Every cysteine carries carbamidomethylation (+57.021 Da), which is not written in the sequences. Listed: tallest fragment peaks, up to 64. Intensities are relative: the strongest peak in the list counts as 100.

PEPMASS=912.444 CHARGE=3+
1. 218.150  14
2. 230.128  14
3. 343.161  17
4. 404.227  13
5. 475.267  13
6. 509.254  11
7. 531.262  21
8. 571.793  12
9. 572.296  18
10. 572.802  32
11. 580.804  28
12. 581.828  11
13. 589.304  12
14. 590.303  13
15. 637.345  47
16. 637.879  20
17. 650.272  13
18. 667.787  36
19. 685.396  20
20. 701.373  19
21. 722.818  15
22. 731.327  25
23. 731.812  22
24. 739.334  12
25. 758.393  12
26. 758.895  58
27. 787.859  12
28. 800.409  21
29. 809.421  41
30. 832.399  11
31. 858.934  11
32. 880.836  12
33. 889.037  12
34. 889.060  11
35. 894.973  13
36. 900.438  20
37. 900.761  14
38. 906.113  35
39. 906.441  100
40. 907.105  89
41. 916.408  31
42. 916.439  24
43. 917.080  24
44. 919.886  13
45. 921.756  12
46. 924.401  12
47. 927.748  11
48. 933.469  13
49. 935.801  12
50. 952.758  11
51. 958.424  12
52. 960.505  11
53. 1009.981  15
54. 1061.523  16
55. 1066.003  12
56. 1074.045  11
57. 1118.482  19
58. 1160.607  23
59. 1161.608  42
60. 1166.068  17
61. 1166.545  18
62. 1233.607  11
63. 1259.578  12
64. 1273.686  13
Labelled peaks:
* 218.15 = y2
* 343.16 = b4
* 404.23 = y3
* 475.27 = y4
* 531.26 = b10^2
* 571.79 = b11-H2O^2
* 572.30 = b11-NH3^2
* 572.80 = b11-NH3^2 iso1
* 580.80 = b11^2
* 589.30 = b6
* 590.30 = b6 iso1
* 637.35 = b12^2
* 701.37 = b13^2
* 722.82 = y13-NH3^2
* 731.33 = y13^2
* 758.39 = b14^2
* 758.90 = b14^2 iso1
* 787.86 = y14^2
* 800.41 = b15-NH3^2
* 832.40 = y7
* 906.11 = parent-H2O^3
* 906.44 = parent-NH3^3
* 1061.52 = b10
* 1066.00 = b20^2
* 1118.48 = y10
* 1160.61 = b11
* 1161.61 = b11 iso1
* 1166.07 = b22^2
* 1273.69 = b12
Likeliest peptide: GDVAFVKDQTVIQNTDGNNNEAWAK via the M+1 peak [0.85]; or none of these [0.15]
Modified residues: none
Calculated monoisotopic mass: 2733.2994 Da
Share of listed intensity explained: 52%
From protein: Serotransferrin (TF, Q29443)
Location: 554-578
Organism: Bos taurus
Observed mass: 2734.310 Da (M+1 peak)

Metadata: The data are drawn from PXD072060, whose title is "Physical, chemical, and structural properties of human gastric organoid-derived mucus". Organisms in this study: Homo sapiens and Sus scrofa domesticus. Experimental condition: material: bioengineered gastric mucus (organoid air-liquid interface monolayer); strain: gastric organoid. The proteins had been digested by trypsin. Measurements were performed with Bruker Daltonics timsTOF series as the instrument.